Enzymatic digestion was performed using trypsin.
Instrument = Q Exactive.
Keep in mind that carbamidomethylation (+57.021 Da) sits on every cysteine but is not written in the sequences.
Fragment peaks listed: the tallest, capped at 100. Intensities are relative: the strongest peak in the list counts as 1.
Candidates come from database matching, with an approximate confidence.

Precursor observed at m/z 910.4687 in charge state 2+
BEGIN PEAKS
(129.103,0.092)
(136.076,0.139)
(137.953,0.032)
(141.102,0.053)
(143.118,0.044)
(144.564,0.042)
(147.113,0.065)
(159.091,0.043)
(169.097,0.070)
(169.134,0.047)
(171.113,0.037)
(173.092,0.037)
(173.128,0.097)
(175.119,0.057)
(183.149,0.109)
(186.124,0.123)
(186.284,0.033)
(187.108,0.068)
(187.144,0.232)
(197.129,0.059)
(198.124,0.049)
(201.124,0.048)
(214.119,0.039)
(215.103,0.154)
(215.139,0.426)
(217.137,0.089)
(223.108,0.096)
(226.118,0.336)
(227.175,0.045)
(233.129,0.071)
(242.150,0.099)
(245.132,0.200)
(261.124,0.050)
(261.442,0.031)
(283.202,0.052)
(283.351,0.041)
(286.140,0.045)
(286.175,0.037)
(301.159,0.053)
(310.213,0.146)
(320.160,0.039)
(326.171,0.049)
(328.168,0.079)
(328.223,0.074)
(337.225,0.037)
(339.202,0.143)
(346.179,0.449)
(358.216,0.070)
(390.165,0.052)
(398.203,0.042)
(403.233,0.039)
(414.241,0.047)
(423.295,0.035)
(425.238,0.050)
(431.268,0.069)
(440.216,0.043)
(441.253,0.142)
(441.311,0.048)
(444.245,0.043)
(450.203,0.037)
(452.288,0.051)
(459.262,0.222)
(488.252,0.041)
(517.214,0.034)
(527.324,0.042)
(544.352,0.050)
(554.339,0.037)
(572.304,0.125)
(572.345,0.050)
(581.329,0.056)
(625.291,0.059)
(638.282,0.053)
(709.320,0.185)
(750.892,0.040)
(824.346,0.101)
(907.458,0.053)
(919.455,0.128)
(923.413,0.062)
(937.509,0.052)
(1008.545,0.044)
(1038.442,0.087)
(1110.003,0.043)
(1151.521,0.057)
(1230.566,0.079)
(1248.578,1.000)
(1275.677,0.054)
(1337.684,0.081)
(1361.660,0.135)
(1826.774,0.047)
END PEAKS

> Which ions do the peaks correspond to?
y1 +K: 147.113
y7: 824.346
y8 +V: 923.413
y9 +D: 1038.442
y10 +L: 1151.521
y11 +P: 1248.578
y12 +L: 1361.660
b2 +TL: 215.139
b3 +M: 346.179
b4 +L: 459.262
b5 +L: 572.345
y1-H2O: 129.103
y4-H2O: 444.245
y11-H2O: 1230.566
b2-H2O: 197.129
b3-H2O: 328.168
b4-H2O: 441.253
b5-H2O: 554.339
a2: 187.144
a4: 431.268
a5: 544.352
internal-SV-H2O: 169.097
internal-SV: 187.108
internal-DV: 215.103
internal-LM-CO: 217.137
internal-LL: 227.175
internal-LM: 245.132
internal-PLD: 326.171
internal-LML: 358.216
internal-PLDV: 425.238

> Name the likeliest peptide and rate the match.
TLMLLPLDVCSDESVK
How sure: 0.90
Other candidates: none

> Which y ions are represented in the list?
y1, y7, y8, y9, y10, y11 and y12.